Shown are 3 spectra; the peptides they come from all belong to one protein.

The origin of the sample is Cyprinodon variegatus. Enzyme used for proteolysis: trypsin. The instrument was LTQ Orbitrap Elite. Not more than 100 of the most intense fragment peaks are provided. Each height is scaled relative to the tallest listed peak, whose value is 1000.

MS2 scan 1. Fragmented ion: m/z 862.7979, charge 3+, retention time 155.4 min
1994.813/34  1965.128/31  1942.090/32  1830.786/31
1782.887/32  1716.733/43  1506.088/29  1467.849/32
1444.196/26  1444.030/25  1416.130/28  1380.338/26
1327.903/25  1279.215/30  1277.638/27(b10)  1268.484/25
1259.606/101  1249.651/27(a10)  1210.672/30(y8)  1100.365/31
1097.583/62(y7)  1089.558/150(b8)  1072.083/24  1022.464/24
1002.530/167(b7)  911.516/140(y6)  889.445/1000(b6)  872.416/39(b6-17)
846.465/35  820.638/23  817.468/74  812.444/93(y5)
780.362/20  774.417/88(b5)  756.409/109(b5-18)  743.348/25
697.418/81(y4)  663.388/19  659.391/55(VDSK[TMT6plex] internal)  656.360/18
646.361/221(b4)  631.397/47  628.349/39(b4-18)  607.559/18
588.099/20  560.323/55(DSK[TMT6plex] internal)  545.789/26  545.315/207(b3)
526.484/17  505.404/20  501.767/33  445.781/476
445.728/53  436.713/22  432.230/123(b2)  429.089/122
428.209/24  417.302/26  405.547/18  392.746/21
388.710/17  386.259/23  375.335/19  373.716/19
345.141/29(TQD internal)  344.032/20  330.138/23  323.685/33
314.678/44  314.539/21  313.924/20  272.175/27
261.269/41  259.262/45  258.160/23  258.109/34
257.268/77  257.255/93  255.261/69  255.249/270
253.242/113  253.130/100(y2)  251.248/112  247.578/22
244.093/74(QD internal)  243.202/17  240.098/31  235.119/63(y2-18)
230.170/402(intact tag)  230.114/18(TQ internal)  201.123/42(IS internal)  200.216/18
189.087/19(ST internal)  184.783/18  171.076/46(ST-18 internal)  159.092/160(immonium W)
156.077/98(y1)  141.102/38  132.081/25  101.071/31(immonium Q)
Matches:
1. [TMT6plex]-SDLTQDISTSVLWVDSK[TMT6plex]PH (0.99)

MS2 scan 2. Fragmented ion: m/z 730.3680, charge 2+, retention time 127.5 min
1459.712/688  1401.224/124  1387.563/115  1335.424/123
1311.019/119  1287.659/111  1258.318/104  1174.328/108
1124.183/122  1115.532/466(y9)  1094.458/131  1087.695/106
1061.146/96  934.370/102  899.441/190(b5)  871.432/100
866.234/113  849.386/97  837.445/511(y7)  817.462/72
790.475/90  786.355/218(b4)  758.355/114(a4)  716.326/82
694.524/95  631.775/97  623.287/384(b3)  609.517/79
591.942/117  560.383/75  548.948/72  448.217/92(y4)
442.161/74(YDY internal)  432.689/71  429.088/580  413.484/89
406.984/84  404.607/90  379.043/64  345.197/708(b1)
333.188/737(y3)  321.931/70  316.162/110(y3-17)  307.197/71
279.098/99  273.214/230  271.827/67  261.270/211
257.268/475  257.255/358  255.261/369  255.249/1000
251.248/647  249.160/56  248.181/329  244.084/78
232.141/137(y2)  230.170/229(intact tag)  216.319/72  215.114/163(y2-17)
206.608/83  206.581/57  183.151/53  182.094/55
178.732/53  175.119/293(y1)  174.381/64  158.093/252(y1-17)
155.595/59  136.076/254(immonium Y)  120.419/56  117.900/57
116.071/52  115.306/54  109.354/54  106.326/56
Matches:
1. [TMT6plex]-N[Deamidated]YDYILDTGR (0.99)

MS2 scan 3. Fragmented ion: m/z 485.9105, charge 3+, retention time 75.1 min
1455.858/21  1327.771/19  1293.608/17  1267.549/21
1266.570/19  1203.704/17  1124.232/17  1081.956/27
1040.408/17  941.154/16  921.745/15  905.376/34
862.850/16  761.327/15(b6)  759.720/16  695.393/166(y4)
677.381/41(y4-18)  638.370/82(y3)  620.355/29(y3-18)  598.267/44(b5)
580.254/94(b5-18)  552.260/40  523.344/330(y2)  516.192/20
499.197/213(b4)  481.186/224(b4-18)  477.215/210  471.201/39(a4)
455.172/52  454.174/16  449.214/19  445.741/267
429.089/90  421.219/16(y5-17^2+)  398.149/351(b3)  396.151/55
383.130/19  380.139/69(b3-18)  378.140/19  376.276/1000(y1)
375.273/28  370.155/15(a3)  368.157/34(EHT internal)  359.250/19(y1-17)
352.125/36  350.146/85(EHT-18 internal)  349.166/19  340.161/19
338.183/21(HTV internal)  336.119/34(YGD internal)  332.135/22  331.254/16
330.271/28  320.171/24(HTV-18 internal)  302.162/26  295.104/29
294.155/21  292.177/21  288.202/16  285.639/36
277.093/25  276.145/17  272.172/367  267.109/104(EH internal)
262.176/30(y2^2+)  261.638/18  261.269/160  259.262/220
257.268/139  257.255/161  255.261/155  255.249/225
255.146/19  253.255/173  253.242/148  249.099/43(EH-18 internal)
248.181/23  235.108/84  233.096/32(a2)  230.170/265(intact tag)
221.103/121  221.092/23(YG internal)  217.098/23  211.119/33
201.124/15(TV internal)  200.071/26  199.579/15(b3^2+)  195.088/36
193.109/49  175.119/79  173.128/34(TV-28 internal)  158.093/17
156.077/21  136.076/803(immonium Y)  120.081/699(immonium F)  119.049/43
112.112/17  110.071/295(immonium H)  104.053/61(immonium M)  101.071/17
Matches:
1. MEHTVYGDFK[TMT6plex] (0.99)

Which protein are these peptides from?
Glycine N-methyltransferase (A0A3Q2CRK8).

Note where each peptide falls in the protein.
NYDYILDTGR (179-188), SDLTQDISTSVLWVDSKPH (199-217), MEHTVYGDFK (265-274).

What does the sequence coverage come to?
Residues covered: 39; residues in the protein: 295; coverage: 13%.